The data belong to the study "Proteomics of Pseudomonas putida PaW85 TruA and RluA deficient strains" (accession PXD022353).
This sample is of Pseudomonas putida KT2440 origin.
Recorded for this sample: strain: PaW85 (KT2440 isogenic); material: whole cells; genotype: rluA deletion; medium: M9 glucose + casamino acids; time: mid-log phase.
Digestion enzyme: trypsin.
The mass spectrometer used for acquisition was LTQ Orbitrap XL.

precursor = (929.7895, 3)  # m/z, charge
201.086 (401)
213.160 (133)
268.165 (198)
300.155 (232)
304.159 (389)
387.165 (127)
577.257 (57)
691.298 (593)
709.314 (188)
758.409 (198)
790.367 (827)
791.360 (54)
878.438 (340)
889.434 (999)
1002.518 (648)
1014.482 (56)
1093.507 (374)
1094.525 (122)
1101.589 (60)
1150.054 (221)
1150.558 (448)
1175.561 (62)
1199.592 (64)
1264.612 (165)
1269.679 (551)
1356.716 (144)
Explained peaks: 201.086 -> b2+; 213.160 -> int. VI; 268.165 -> int. PAV; 300.155 -> b3+; 304.159 -> y2+; 577.257 -> y5+; 691.298 -> y6+; 709.314 -> b6+; 790.367 -> y7+; 889.434 -> y8+; 1002.518 -> y9+; 1101.589 -> y10+; 1269.679 -> y12+; 1356.716 -> y13+
Best match: AEVFDFPVEYYASPAVIVVNASDER [99%]
Calculated monoisotopic mass: 2786.3439 Da | Precursor mass error: +1.0 ppm | Share of listed intensity explained: 71% | Backbone bonds with an ion: 12 of 24 | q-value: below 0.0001 | Taxon: Pseudomonas putida | Residues the ladder does not order: A1-E2, F4-F6, P7-A12, P14-A15, A21-D23, E24-R25